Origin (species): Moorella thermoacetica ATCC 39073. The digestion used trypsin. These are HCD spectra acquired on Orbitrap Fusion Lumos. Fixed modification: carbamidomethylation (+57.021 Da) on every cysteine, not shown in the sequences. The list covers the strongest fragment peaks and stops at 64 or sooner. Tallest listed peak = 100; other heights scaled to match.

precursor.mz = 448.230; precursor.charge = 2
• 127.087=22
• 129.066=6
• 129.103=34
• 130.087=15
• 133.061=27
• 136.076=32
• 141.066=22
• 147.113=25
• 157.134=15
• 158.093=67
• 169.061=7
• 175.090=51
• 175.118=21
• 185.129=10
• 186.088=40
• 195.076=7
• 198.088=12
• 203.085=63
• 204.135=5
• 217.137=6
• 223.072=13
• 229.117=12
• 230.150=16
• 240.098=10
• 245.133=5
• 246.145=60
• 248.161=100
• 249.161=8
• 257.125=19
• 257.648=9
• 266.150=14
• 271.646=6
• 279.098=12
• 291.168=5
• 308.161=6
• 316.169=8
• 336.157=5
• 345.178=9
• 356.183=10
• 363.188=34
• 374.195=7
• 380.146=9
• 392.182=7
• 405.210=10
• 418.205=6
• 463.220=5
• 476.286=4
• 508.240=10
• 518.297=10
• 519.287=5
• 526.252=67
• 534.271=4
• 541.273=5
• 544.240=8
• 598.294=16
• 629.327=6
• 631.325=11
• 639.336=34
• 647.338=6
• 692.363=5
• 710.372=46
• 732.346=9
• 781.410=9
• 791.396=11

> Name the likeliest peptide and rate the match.
NAAIYDTK - almost certain, 99%

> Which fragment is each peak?
- 248.161: y2+
- 526.252: y4+
- 158.093: a2+
- 710.372: y6+
- 186.088: b2+
- 129.103: y1-H2O+
- 639.336: y5+
- 363.188: y3+
- 136.076: immonium Y
- 147.113: y1+
- 257.125: b3+
- 230.150: y2-H2O+
- 130.087: y1-NH3+
- 157.134: internal AI-CO
- 279.098: internal YD
- 508.240: y4-H2O+
- 185.129: internal AI
- 240.098: b3-NH3+
- 345.178: y3-H2O+
- 380.146: internal YDT
- 781.410: y7+
- 392.182: internal IYD
- 169.061: b2-NH3+
- 692.363: y6-H2O+
- 463.220: internal AIYD
Probably co-isolated: ASRPEGPELTER, 3+, precursor 447.90. Ions: y1+ 175.118, y3+ 405.210, y4+ 518.297, b5+ 541.273, b6+ 598.294, y5+ 647.338